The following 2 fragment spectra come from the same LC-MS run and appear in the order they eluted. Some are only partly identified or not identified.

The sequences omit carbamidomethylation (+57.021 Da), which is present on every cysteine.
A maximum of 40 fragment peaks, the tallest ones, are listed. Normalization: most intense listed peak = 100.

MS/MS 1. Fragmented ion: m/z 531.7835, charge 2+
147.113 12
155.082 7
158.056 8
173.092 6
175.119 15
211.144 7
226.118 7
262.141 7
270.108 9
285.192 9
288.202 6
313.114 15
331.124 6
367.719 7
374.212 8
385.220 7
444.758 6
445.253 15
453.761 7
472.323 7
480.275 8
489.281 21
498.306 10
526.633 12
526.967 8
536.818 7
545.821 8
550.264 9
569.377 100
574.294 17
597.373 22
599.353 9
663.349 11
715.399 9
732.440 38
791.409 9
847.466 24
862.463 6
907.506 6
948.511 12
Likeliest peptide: [+43.0058]-ATDYPLIAR, 99%
Modified residues: carbamylation on the N-terminus
Protein match: Ras association domain-containing protein 2 (RASSF2, P50749)
Neutral mass: 1061.552 Da
Labelled peaks: 175.119 y1, 211.144 int PL, 285.192 y5++, 313.114 b3-H2O, 331.124 b3, 472.323 y4, 569.377 y5, 732.440 y6, 847.466 y7, 948.511 y8

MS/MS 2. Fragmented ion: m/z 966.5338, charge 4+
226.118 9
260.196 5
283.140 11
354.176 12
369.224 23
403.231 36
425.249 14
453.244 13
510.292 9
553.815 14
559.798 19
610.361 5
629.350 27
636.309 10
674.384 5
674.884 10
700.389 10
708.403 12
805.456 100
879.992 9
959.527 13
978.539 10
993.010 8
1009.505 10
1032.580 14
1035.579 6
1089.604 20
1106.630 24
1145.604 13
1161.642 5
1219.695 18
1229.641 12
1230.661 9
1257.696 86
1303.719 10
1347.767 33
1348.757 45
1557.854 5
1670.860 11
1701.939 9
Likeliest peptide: KPGILGDSPLGALQPGAQ[+0.9840]PANPLLGELPAGGGLPPELPPR, 35%; else KPGILGDSPLGALQPGAQPAN[+0.9840]PLLGELPAGGGLPPELPPR, 25%; else KPGILGDSPLGALQPGAQPANPLLGELPAGGGLPPELPPR via the M+1 peak, 20%; else KPGILGDSPLGALQ[+0.9840]PGAQPANPLLGELPAGGGLPPELPPR, 5%
Protein match: Ribonucleoprotein PTB-binding 1 (RAVER1, Q8IY67)
Neutral mass: 3862.106 Da
Labelled peaks, taking the likeliest candidate: 226.118 int QP, 283.140 int QPG, 354.176 int QPGA, 369.224 y3, 403.231 y7++, 453.244 int PAGGGL, 510.292 int PLLGE, 553.815 b12++, 610.361 b13++, 629.350 y13++, 674.384 b14++, 708.403 y6, 805.456 y7, 1032.580 y10, 1035.579 b11, 1089.604 y11, 1106.630 b12, 1219.695 b13, 1257.696 y13, 1303.719 b27++, 1347.767 b14, 1701.939 b18

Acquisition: This one is from Homo sapiens. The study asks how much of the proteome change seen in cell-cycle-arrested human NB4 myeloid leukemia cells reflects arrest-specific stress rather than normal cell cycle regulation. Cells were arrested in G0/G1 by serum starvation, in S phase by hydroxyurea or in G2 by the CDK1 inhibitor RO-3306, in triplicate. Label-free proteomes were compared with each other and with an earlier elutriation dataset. Sample details: strain: NB4; material: cells; medium: RPMI-1640; method: label-free nanoLC-MS/MS, Q Exactive, Top10 HCD. Proteolytic enzyme: trypsin. Dissociation method: HCD.